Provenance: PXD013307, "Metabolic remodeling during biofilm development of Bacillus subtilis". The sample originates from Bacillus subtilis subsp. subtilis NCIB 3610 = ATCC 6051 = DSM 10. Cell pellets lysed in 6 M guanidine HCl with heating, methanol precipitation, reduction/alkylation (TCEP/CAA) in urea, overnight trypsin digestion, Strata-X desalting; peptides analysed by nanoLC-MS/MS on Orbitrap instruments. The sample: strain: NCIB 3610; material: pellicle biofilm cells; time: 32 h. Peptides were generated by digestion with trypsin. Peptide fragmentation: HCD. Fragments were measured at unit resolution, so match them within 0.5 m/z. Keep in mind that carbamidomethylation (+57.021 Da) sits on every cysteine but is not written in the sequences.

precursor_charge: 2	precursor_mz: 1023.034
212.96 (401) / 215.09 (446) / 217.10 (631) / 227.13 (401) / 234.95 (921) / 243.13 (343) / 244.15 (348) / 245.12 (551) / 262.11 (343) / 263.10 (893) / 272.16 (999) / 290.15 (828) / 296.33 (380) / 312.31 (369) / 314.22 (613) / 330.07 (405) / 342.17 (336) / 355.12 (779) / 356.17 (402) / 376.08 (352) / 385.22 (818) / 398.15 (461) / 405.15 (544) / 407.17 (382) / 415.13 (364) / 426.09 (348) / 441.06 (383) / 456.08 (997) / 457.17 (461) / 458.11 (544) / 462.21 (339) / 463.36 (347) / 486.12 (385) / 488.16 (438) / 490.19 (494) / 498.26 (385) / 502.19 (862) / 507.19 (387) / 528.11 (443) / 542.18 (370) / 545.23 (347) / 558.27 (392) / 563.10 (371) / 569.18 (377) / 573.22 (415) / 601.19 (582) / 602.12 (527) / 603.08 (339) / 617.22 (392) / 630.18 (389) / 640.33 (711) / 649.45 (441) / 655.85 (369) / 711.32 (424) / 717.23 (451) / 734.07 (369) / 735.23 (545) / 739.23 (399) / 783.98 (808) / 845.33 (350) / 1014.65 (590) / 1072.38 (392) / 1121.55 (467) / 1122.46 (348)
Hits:
  MMISEGVGPEQFVALALPR: firm, 99%
Share of listed intensity explained: 13%
Bond coverage: 6 of 18
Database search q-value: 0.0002
Observed mass: 2044.053 Da
Annotated peaks: 272.16 y2; 385.22 y3; 640.33 y6; 649.45 y12²⁺; 263.10 b2; 376.08 b3